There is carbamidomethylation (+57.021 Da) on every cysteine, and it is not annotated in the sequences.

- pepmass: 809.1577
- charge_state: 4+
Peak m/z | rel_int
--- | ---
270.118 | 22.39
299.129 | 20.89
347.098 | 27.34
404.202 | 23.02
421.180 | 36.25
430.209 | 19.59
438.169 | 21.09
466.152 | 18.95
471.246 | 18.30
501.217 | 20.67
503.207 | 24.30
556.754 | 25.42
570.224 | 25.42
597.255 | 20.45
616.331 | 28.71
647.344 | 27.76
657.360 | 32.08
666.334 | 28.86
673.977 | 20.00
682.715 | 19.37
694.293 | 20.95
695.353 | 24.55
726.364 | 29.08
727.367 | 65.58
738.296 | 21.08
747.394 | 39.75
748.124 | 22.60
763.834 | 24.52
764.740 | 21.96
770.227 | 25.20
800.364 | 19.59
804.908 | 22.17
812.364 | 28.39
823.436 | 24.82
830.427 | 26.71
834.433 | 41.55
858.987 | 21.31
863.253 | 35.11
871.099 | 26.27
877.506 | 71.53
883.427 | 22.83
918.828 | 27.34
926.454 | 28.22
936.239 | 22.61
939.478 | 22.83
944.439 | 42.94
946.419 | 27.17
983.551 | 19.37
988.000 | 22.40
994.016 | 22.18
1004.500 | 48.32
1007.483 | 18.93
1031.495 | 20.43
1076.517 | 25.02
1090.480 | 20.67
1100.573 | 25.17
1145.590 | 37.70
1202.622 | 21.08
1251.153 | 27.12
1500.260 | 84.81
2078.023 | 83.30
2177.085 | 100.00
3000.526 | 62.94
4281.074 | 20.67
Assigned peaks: y3 = 421.180 | y8 = 1004.500 | y10^2+ = 616.331 | y17 = 2078.023 | y18 = 2177.085 | y18^3+ = 726.364 | y19^2+ = 1145.590 | y26^2+ = 1500.260 | b9 = 944.439 | p-NH3^4+ = 804.908 | internal-WDK = 430.209 | internal-PNSSNP = 597.255
Leading candidate: FSPNSSNPIIVSCGWDKLVKVWNLANCK
Match confidence: 0.90
Modified residues: only the fixed ones; Molecular formula: C145H225N39O41S2; Monoisotopic mass: 3232.6162 Da; Precursor error: -4.5 ppm; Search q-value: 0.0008; Taxon: Mus musculus; Observed mass: 3232.602 Da; Order not shown by the fragments: F1-S2, P3-I9, S12-L18, V19-K20, V21-A25, N26-K28

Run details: Species sampled: Mus musculus. The study asks how loss of the transmembrane protein TMEM232 causes immotile, malformed sperm and male infertility in mice. Sperm from caudal epididymides of three Tmem232 knockout and three wild-type adult mice were compared by TMT-labelled quantitative proteomics. Sample details: material: sperm from caudal epididymis; time: 8 weeks old; multiplexed genotypes: Tmem232 knockout and wild type. Digested with trypsin. Spectrometer: timsTOF Pro. These are deconvoluted peaks, so an ion of higher charge, the precursor included, can appear at its 1+ m/z.